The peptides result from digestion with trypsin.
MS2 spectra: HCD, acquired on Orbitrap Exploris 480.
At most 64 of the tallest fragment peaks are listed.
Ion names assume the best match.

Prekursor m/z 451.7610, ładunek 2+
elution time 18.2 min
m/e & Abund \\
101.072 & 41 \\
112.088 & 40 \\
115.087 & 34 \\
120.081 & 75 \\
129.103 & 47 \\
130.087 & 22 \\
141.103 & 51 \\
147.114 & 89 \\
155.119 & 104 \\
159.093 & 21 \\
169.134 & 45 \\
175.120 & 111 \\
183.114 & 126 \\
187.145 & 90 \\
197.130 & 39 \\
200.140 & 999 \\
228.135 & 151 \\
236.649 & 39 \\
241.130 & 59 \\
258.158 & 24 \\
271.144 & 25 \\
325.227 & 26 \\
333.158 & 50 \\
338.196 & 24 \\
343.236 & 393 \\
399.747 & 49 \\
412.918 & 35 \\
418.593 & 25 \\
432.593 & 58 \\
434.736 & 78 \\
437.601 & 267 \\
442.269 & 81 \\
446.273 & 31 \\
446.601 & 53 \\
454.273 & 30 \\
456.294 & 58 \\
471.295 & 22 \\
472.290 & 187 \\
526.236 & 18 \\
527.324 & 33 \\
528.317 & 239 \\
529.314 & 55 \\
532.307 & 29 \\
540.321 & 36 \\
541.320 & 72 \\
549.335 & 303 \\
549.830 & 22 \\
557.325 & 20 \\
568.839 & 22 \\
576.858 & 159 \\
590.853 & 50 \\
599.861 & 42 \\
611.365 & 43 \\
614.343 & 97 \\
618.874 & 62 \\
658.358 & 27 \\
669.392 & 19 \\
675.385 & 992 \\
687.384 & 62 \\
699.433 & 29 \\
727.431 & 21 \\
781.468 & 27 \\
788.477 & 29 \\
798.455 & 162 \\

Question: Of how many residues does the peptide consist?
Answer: The peptide is 8 residues long.

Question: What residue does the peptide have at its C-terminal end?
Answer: K, that is, lysine.

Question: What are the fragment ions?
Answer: 101.072 -> imm Q, 120.081 -> imm F, 129.103 -> y1-18, 130.087 -> y1-17, 147.114 -> y1, 169.134 -> PV-28 internal, 197.130 -> PV internal, 200.140 -> a2, 228.135 -> b2, 325.227 -> y3-18, 333.158 -> FGQ internal, 338.196 -> y6^2, 343.236 -> y3, 454.273 -> y4-17, 471.295 -> y4, 528.317 -> y5, 658.358 -> y6-17, 675.385 -> y6, 788.477 -> y7

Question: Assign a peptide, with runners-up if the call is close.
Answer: NIFGQPVK
Certainty: 99%
Likely co-fragmented peptide: TRWLGIRPTVR, 3+, precursor 452.28. Ions: 175.120 -> y1, 258.158 -> b2, 472.290 -> y4, 557.325 -> b4, 614.343 -> b5, 727.431 -> b6